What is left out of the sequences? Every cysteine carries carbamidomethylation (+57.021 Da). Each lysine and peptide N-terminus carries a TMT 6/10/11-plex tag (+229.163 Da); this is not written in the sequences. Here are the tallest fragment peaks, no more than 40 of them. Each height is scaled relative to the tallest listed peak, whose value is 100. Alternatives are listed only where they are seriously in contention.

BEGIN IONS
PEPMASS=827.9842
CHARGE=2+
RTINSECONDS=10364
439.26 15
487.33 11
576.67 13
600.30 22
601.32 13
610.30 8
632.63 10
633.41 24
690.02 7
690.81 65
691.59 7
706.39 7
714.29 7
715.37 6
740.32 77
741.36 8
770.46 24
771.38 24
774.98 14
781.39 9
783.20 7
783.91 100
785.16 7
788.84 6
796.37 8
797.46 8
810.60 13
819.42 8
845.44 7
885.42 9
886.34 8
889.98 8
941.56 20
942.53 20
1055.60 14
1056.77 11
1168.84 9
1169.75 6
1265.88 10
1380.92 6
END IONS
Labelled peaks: 714.29 -> y7+, 885.42 -> y9+, 1055.60 -> y11+, 1168.84 -> y12+, 487.33 -> b3+, 600.30 -> b4+, 770.46 -> b6+, 941.56 -> b8+, 1056.77 -> y11+ iso1, 1169.75 -> y12+ iso1
Peptide: GSILGLGNPLLDVSA
Assignment confidence: 80%

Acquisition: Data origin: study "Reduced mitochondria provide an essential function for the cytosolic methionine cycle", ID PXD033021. The sample was taken from Paratrimastix pyriformis. Sample conditions: material: cells; tmt channels: differential centrifugation subcellular fractions (LOPIT). Digest: trypsin. Instrument and fragmentation method: Orbitrap Fusion, CID. Fragment tolerance: 0.5 m/z.